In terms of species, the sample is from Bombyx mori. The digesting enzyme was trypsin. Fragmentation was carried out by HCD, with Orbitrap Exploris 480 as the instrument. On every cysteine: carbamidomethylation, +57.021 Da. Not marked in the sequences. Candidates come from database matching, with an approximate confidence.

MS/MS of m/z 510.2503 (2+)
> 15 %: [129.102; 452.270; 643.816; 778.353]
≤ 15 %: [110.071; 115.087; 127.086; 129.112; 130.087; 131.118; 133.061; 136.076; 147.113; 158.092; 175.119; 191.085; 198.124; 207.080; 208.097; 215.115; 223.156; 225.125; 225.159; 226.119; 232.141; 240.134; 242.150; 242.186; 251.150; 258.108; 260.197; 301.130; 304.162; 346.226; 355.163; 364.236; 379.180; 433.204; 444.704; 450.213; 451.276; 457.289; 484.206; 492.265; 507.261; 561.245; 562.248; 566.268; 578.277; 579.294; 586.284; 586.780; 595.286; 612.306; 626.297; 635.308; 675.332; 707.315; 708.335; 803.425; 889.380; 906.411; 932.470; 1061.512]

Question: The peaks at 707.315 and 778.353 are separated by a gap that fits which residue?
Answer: The match is alanine (A): gap 71.038, residue mass 71.037.

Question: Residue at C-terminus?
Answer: R, that is, arginine.

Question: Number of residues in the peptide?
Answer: A total of 9 residues.

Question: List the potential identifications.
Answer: LQAEQSMGR (99%)

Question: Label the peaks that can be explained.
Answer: 129.112 is imm(R), 158.092 is y1-NH3, 175.119 is y1, 215.115 is y2-NH3, 225.125 is b2-NH3, 232.141 is y2, 242.150 is b2, 444.704 is y8-H2O++, 450.213 is y4, 561.245 is y5-NH3, 578.277 is y5, 707.315 is y6, 778.353 is y7, 889.380 is y8-NH3, 906.411 is y8
Another precursor seems to contribute: LKPQEEKIEEER (3+, m/z 509.94): 242.186 is b2, 304.162 is y2, 433.204 is y3, 562.248 is y4, 675.332 is y5, 803.425 is y6, 932.470 is y7, 1061.512 is y8